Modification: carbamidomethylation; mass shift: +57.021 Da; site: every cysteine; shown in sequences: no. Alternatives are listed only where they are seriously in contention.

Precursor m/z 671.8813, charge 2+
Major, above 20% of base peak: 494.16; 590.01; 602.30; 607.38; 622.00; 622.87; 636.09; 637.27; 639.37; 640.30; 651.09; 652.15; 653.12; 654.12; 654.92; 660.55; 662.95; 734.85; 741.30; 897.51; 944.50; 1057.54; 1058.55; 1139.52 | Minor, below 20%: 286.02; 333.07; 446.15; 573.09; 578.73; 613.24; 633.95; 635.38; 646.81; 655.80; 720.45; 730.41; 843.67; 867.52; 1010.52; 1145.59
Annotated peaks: 333.07 -> y3+ +EGK | 446.15 -> y4+ +L | 602.30 -> y6+ +GV | 730.41 -> y7+ +Q | 843.67 -> y8+ +L | 944.50 -> y9+ +T | 1057.54 -> y10+ +I | 578.73 -> y11++ +V | 286.02 -> b3+ +DAV | 613.24 -> b6+ +ITL | 741.30 -> b7+ +Q | 897.51 -> b9+ +GV | 1010.52 -> b10+ +L | 1139.52 -> b11+ +E | 662.95 -> prec-H2O++ | 1058.55 -> y10+ iso1
Putative IDs: {"DAVITLQGVLEGK": 0.50, "DAVLTLQGVLEGK": 0.50}
Precursor neutral mass: 1341.748 Da

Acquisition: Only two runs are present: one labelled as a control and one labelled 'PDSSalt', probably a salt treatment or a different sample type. The sample was digested using trypsin. The technique used to fragment the peptides was CID. MS2 resolution: low (0.5 m/z tolerance).